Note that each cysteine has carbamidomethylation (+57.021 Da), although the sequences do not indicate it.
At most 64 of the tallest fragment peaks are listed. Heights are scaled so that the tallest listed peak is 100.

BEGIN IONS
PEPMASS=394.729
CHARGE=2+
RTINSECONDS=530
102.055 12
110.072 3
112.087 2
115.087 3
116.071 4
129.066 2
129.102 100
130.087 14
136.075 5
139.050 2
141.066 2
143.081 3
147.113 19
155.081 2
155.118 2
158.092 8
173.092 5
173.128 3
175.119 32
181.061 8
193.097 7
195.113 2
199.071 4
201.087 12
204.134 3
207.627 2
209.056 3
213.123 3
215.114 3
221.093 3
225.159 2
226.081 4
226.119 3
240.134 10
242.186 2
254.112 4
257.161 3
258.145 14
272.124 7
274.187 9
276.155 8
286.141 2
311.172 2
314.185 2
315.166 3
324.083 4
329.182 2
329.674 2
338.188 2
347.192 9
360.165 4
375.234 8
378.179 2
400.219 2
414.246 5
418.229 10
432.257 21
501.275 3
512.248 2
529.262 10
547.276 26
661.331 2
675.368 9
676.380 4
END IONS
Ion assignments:
  147.113 y1
  276.155 y2
  347.192 y3
  418.229 y4
  547.276 y5
  675.368 y6
  338.188 y6²⁺
  242.186 b2
  129.102 y1-H2O
  130.087 y1-NH3
  258.145 y2-H2O
  329.182 y3-H2O
  400.219 y4-H2O
  529.262 y5-H2O
  329.674 y6-NH3²⁺
  225.159 b2-NH3
  213.123 b4-NH3²⁺
  254.112 int EAA-H2O
  272.124 int EAA
  102.055 imm(E)
Possible identities:
  LKEAAEK (99%)
PTMs: none
Chemical formula: C34H61N9O12
Theoretical neutral mass: 787.4440 Da
Share of listed intensity explained: 54%
Backbone bonds with an ion: 6 of 6
Protein's organism: Drosophila melanogaster

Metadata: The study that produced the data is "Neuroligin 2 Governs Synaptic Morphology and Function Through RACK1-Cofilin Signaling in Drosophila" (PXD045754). Sample origin: Drosophila melanogaster. Experimental condition: extract: affinity pull-down. Cleavage enzyme: trypsin. The instrument in this experiment was Q Exactive; ions were fragmented by HCD.